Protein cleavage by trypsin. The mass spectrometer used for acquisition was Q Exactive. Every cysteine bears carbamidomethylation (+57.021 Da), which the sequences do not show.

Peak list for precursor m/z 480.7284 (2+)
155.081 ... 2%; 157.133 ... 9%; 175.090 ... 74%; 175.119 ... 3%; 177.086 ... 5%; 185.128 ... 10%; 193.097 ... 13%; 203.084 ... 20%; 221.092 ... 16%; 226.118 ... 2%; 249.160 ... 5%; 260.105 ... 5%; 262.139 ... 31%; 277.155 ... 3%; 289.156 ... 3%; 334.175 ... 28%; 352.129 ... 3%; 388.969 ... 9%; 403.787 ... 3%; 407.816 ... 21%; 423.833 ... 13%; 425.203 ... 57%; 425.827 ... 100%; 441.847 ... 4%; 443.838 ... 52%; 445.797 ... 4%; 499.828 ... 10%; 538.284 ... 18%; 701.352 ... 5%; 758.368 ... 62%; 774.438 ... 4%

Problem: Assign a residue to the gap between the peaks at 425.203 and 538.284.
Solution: Spacing 113.081 -> leucine or isoleucine (L/I), residue mass 113.084.

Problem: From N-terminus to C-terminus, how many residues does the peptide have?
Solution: Its length is 8 residues.

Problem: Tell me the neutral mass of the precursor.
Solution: 959.442 Da, calculated as (m/z − 1.00728) × 2.

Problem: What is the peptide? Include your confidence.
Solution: AMGYIYDK
Probability correct: 99%

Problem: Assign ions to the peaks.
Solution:
- 175.09: a2
- 193.10: GY-CO internal
- 203.08: b2
- 221.09: GY internal
- 249.16: YI-CO internal
- 260.11: b3
- 262.14: y2
- 277.16: YI internal
- 334.18: GYI internal
- 352.13: MGY internal
- 425.20: y3
- 538.28: y4
- 701.35: y5
- 758.37: y6

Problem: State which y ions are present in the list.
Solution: y2, y3, y4, y5 and y6.